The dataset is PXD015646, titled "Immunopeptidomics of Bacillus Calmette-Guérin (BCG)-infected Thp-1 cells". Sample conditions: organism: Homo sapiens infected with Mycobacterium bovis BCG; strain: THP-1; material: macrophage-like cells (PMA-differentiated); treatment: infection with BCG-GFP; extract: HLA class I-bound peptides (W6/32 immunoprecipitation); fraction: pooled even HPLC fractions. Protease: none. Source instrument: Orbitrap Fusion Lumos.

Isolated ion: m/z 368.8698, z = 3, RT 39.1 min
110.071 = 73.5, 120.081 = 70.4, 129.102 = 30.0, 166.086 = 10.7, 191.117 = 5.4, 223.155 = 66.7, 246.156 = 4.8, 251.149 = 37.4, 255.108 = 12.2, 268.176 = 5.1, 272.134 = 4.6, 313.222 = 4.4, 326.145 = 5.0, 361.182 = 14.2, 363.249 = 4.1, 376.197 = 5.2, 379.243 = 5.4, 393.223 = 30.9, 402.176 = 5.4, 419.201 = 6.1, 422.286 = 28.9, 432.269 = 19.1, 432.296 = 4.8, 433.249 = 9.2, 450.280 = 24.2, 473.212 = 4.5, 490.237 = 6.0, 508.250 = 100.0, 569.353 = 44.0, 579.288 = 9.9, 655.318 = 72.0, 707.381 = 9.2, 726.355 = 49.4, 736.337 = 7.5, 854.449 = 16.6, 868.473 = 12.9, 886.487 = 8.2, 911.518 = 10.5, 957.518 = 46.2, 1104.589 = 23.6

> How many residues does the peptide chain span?
A total of 9 residues.

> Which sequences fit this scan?
HIKAFDRAF
Reliability: 0.99

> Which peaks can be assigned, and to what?
m/z 110.07: H immonium
m/z 120.08: F immonium
m/z 166.09: y1
m/z 223.16: a2
m/z 251.15: b2
m/z 272.13: internal-DR
m/z 313.22: internal-IKA
m/z 376.20: y3-NH3
m/z 379.24: b3
m/z 393.22: y3
m/z 419.20: internal-FDR
m/z 422.29: a4
m/z 432.27: b4-H2O
m/z 450.28: b4
m/z 490.24: y4-H2O
m/z 508.25: y4
m/z 655.32: y5
m/z 726.36: y6
m/z 854.45: y7
m/z 868.47: b7
m/z 1104.59: precursor